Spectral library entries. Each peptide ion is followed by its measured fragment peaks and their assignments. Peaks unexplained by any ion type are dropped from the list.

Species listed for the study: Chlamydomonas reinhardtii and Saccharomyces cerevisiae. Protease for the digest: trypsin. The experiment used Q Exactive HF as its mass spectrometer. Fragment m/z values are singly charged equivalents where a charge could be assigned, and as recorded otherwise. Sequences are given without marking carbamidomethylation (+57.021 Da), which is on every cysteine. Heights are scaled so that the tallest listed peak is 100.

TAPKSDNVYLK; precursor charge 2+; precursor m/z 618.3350
86.097 10 Imm-L/I
129.102 42 y_1-H2O
130.086 11 y_1-NH3
136.076 15 Imm-Y
141.102 1 internal AP-CO
145.097 27 a_2
147.113 25 y_1
169.098 1 internal AP
173.092 13 b_2
186.124 1 internal NV-CO
214.119 2 internal NV
226.155 21 internal PK
242.187 2 y_2-H2O
260.197 14 y_2
313.186 1 internal PKS
317.108 1 internal SDN
329.144 1 internal DNV
416.177 5 internal SDNV
423.259 7 y_3
522.327 1 y_4
636.373 5 y_5
641.326 13 internal PKSDNV
714.341 4 b_7
751.396 3 y_6
813.409 6 b_8
838.430 34 y_7
949.501 2 y_8-NH3
966.525 25 y_8
976.468 3 b_9
1045.563 9 y_9-H2O
1063.578 100 y_9
1134.615 7 y_10
1235.656 19 prec
Match confidence: 99%

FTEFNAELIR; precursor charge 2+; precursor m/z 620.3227
86.097 56 Imm-L/I
102.056 9 Imm-E
112.087 7 Imm-R-NH3
120.081 100 Imm-F
129.113 2 Imm-R
158.093 4 y_1-NH3
175.119 49 y_1
221.129 47 a_2
231.114 47 b_2-H2O
249.124 26 b_2
271.177 6 y_2-NH3
288.203 11 y_2
360.154 18 b_3-H2O
378.166 5 b_3
401.288 15 y_3
530.332 15 y_4
601.366 26 y_5
698.381 6 y_6-NH3
715.408 56 y_6
862.476 64 y_7
973.510 11 y_8-H2O
991.517 72 y_8
1092.569 17 y_9
Match confidence: 99%

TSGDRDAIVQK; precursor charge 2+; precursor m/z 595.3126
84.045 17 Imm-Q-NH3
84.082 35 Imm-K-NH3
86.097 19 Imm-L/I
101.071 27 Imm-Q
129.102 67 y_1-H2O
130.086 35 y_1-NH3
147.113 58 y_1
161.092 5 a_2
189.087 5 b_2
257.160 27 y_2-H2O
258.145 56 y_2-NH3
275.171 20 y_2
374.241 12 y_3
586.793 22 prec-NH3++
632.263 12 b_6
703.301 21 b_7
788.387 18 a_8
816.386 99 b_8
887.459 41 a_9
915.454 100 b_9
1043.508 46 b_10
Match confidence: 99%

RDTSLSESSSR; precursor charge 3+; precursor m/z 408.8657
86.097 77 Imm-L/I
102.055 32 Imm-E
112.087 17 Imm-R-NH3
158.093 21 y_1-NH3
171.077 10 internal TS-H2O
175.119 69 y_1
189.088 20 internal TS
199.072 12 internal DT-H2O
217.083 10 internal DT
245.126 7 y_2-NH3
262.154 13 y_2
332.154 7 y_3-NH3
345.188 72 a_3
349.184 30 y_3
373.186 8 b_3
432.218 19 a_4
436.215 100 y_4
442.207 40 b_4-H2O
460.213 88 b_4
545.308 39 a_5
547.241 20 y_5-H2O
565.261 30 y_5
573.302 42 b_5
634.276 11 y_6-H2O
642.323 8 b_6-H2O
652.288 64 y_6
660.330 7 b_6
Match confidence: 99%

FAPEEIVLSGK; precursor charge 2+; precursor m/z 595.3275
84.045 6 Imm-E-H2O
84.081 23 Imm-K-NH3
86.097 74 Imm-L/I
102.055 8 Imm-E
120.081 55 Imm-F
129.102 39 y_1-H2O
130.087 10 y_1-NH3
147.113 18 y_1
186.125 6 y_2-H2O
191.118 27 a_2
204.134 8 y_2
219.114 10 b_2
291.166 13 y_3
356.146 15 internal PEE
404.252 11 y_4
469.231 9 internal PEEI
503.319 11 y_5
568.299 7 internal PEEIV
616.403 7 y_6
745.447 19 y_7
874.487 22 y_8
953.530 7 y_9-H2O
971.540 100 y_9
Match confidence: 99%